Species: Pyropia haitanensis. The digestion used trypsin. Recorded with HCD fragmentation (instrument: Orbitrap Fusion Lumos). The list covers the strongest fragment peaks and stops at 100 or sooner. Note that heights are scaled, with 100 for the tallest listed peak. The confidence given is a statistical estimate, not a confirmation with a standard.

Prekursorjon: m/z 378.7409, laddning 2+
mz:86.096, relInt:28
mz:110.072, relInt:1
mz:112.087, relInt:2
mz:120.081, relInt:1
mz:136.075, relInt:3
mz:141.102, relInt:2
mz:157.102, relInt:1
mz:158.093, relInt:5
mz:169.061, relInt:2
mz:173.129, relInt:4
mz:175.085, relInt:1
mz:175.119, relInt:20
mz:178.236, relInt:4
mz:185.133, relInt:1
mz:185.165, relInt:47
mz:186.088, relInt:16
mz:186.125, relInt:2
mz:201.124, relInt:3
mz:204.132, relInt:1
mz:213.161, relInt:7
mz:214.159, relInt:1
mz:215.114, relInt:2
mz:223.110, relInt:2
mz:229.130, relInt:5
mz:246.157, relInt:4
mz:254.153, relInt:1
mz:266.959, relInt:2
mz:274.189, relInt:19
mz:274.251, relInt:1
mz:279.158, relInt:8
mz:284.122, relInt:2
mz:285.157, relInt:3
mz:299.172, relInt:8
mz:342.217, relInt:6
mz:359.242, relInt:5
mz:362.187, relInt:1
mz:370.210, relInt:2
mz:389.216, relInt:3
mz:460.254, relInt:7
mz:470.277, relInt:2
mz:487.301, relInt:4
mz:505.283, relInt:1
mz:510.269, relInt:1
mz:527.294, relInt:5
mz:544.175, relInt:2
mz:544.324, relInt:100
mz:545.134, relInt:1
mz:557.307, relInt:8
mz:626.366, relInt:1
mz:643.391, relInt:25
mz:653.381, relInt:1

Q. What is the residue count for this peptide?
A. Length: 7 residues.

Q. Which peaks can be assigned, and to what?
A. 86.10 Imm-L/I, 112.09 Imm-R-NH3, 158.09 y1-NH3, 175.12 y1, 185.17 a2, 186.09 int(GQ), 213.16 b2, 229.13 y2-NH3, 246.16 y2, 285.16 int(VGQ), 299.17 int(GQI), 342.22 y3-NH3, 359.24 y3, 370.21 int(GQIA), 470.28 y4-NH3, 487.30 y4, 527.29 y5-NH3, 544.32 y5, 626.37 y6-NH3, 643.39 y6

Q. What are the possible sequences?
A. LVGQIAR
Match confidence: confident, 99%

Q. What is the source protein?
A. Chaperone protein dnaK (dnaK, Q1XDH2, Pyropia yezoensis), residues 49 to 55 (not unique: other genes encoding it, 3).

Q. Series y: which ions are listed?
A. y1, y2, y3, y4, y5 and y6.